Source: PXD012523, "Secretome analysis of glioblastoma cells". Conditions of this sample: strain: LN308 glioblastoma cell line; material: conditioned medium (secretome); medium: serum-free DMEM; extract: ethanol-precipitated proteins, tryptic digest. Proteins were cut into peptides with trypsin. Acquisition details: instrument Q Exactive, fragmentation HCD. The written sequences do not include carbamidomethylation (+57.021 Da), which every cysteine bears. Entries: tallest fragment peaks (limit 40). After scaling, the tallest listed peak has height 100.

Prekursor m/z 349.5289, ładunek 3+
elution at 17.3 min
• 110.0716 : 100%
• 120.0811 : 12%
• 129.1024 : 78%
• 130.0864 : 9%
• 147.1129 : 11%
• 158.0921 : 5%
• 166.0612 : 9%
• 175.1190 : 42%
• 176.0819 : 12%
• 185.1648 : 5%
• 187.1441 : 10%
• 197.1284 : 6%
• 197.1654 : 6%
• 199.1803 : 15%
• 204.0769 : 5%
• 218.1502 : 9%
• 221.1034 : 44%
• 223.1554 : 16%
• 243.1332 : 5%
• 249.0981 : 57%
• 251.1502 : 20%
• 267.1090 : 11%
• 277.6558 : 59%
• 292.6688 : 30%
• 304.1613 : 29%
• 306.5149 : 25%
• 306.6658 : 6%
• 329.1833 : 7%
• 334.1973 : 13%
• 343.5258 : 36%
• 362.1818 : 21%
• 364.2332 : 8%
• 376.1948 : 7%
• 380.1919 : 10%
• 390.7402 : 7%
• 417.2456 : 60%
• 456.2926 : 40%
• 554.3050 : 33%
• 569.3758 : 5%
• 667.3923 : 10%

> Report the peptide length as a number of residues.
8 residues long.

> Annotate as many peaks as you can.
ion	m/z
y1 +R	175.1190
y2 +E	304.1613
y3 +L	417.2456
y4 +H	554.3050
y4(2+)	277.6558
y5 +I	667.3923
y5(2+)	334.1973
y6(2+) +I	390.7402
y7(3+) +H	306.5149
b2 +EH	267.1090
b3 +I	380.1919
y1-NH3	158.0921
b2-H2O	249.0981
b3-H2O	362.1818
b5-H2O(2+)	306.6658
parent-H2O(3+)	343.5258
internal HI-CO	223.1554
internal LE	243.1332
internal HI	251.1502
internal HII	364.2332
imm(H)	110.0716

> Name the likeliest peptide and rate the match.
EHIIHLER [confident]